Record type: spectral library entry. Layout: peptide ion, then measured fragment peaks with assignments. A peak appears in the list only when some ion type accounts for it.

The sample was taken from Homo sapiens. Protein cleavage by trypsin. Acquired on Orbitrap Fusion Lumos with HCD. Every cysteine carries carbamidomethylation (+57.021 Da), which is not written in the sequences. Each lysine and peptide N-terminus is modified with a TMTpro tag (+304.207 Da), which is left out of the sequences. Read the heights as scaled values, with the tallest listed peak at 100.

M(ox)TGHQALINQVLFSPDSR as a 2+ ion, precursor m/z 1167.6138
- (175.119,9.3) [y1]
- (262.151,100.0) [y2]
- (305.214,7.0) [tag ion]
- (452.250,15.3) [b1]
- (457.204,10.8) [y4-NH3]
- (474.231,23.0) [y4]
- (489.300,6.7) [b2-CH4SO]
- (546.321,8.0) [b3-CH4SO]
- (561.263,27.0) [y5]
- (610.320,6.0) [b3]
- (683.380,19.1) [b4-CH4SO]
- (708.331,16.2) [y6]
- (747.377,11.3) [b4]
- (811.438,15.2) [b5-CH4SO]
- (821.415,23.8) [y7]
- (875.437,6.1) [b5]
- (876.437,6.4) [b5 M+1]
- (882.476,14.8) [b6-CH4SO]
- (920.483,10.5) [y8]
- (946.473,8.3) [b6]
- (995.558,15.4) [b7-CH4SO]
- (1048.543,8.3) [y9]
- (1059.557,10.6) [b7]
- (1108.644,14.2) [b8-CH4SO]
- (1135.613,68.5) [precursor-CH4SO(2+)]
- (1159.107,8.2) [precursor-NH3(2+)]
- (1162.584,23.7) [y10]
- (1163.586,25.2) [y10 M+1]
- (1172.641,5.3) [b8]
- (1222.687,6.2) [b9-CH4SO]
- (1275.667,16.7) [y11]
- (1276.673,18.2) [y11 M+1]
- (1350.741,6.4) [b10-CH4SO]
- (1388.750,13.7) [y12]
- (1389.755,19.7) [y12 M+1]
- (1449.806,7.1) [b11-CH4SO]
- (1450.813,7.3) [b11-CH4SO M+1]
- (1459.788,22.4) [y13]
- (1460.792,37.2) [y13 M+1]
- (1587.850,10.3) [y14]
- (1781.929,12.8) [y16]
- (1882.974,8.7) [y17]
- (1883.975,17.3) [y17 M+1]
Reliability: firm, 99%

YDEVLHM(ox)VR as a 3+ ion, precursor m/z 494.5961
- (110.071,25.1) [imm. H]
- (136.076,5.8) [imm. Y]
- (158.092,2.3) [y1-NH3]
- (175.119,14.5) [y1]
- (223.155,2.5) [internal-LH-CO]
- (245.077,3.9) [internal-DE]
- (247.645,32.7) [y4-CH4SO(2+)]
- (251.150,7.0) [internal-LH]
- (274.187,9.3) [y2]
- (279.645,19.6) [y4(2+)]
- (304.188,6.4) [y5-CH4SO(2+)]
- (305.215,5.5) [tag ion]
- (336.187,6.2) [y5(2+)]
- (357.225,31.2) [y3-CH4SO]
- (421.223,11.6) [y3]
- (440.284,4.1) [a1]
- (468.278,16.1) [b1]
- (473.265,9.9) [precursor-CH4SO(3+)]
- (531.283,3.1) [b6(2+)]
- (558.282,29.5) [y4]
- (583.305,56.9) [b2]
- (607.367,47.8) [y5-CH4SO]
- (671.366,16.1) [y5]
- (684.353,17.9) [a3]
- (706.436,10.8) [y6-CH4SO]
- (712.348,100.0) [b3]
- (770.433,2.5) [y6]
- (783.421,11.0) [a4]
- (811.416,43.1) [b4]
- (835.478,4.8) [y7-CH4SO]
- (896.505,2.1) [a5]
- (924.500,17.1) [b5]
- (950.504,12.3) [y8-CH4SO]
- (1014.502,3.3) [y8]
Reliability: firm, 99%

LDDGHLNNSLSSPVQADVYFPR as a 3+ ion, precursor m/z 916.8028
- (110.071,37.3) [imm. H]
- (229.093,5.6) [internal-NN]
- (255.145,9.5) [y2-NH3]
- (272.171,19.9) [y2]
- (325.187,7.0) [internal-PVQ]
- (418.298,6.7) [b1]
- (419.240,11.7) [y3]
- (421.720,92.7) [b5(2+)]
- (478.262,23.5) [b6(2+)]
- (511.251,8.4) [internal-PVQAD]
- (533.325,17.9) [b2]
- (535.284,39.1) [b7(2+)]
- (582.303,11.7) [y4]
- (583.793,7.7) [b8-NH3(2+)]
- (592.305,42.3) [b8(2+)]
- (626.816,48.9) [b9-H2O(2+)]
- (635.821,37.7) [b9(2+)]
- (648.353,29.4) [b3]
- (681.372,50.6) [y5]
- (683.358,14.1) [b10-H2O(2+)]
- (683.858,14.2) [b10-H2O(2+) M+1]
- (692.364,7.8) [b10(2+)]
- (705.374,66.6) [b4]
- (726.874,13.4) [b11-H2O(2+)]
- (727.373,15.0) [b11-H2O(2+) M+1]
- (770.889,7.5) [b12-NH3(2+)]
- (796.398,10.5) [y6]
- (814.438,15.3) [a5]
- (842.433,36.8) [b5]
- (867.435,23.1) [y7]
- (955.516,17.1) [b6]
- (995.493,27.5) [y8]
- (1069.560,5.6) [b7]
- (1094.562,11.5) [y9]
- (1191.615,100.0) [y10]
- (1278.646,41.3) [y11]
- (1365.680,84.1) [y12]
- (1478.762,26.0) [y13]
- (1479.766,29.5) [y13 M+1]
- (1565.794,17.2) [y14]
- (1566.798,23.7) [y14 M+1]
- (1679.836,10.1) [y15]
- (1680.839,18.9) [y15 M+1]
- (1793.880,13.3) [y16]
- (1794.880,24.0) [y16 M+1]
Reliability: firm, 99%